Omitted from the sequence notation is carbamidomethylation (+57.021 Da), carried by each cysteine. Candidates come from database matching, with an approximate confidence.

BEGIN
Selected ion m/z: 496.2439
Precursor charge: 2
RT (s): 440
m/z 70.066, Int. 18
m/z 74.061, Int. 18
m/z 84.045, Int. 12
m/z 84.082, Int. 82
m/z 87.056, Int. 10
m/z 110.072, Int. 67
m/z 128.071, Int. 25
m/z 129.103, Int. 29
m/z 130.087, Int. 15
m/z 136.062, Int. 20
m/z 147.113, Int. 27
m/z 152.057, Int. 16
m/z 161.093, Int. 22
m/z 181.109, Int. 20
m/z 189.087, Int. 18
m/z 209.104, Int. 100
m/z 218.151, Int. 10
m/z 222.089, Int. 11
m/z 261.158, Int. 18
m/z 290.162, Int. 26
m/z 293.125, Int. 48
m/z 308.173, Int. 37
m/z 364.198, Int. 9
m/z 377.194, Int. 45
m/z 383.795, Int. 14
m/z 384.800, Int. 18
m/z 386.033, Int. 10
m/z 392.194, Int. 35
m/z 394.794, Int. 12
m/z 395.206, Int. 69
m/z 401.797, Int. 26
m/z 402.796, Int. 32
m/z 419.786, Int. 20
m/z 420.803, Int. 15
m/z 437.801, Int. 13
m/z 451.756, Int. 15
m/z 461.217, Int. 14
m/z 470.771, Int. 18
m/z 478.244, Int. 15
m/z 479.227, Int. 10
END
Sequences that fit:
  TSNNSQVNK [90%]
Chemical formula: C38H66N14O17
Calculated mass: 990.4730 Da
Precursor error: +0.2 ppm
Bonds covered: 3 of 8
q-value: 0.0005
Source protein: Serine incorporator 1 (SERINC1, Q9NRX5)
Organism: Homo sapiens
Measured neutral mass: 990.473 Da
Order not shown by the fragments: T1-S2, N3-V7
Assigned peaks: 74.061 is a1, 84.045 is Q-NH3 immonium, 84.082 is K-NH3 immonium, 87.056 is N immonium, 129.103 is y1-H2O, 130.087 is y1-NH3, 147.113 is y1, 161.093 is a2, 189.087 is b2, 261.158 is y2

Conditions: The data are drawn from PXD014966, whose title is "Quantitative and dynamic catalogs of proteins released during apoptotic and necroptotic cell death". Source species: Homo sapiens. Sample conditions: time: 7 h; method: label-free. The enzyme used for digestion was trypsin. The technique used to fragment the peptides was HCD.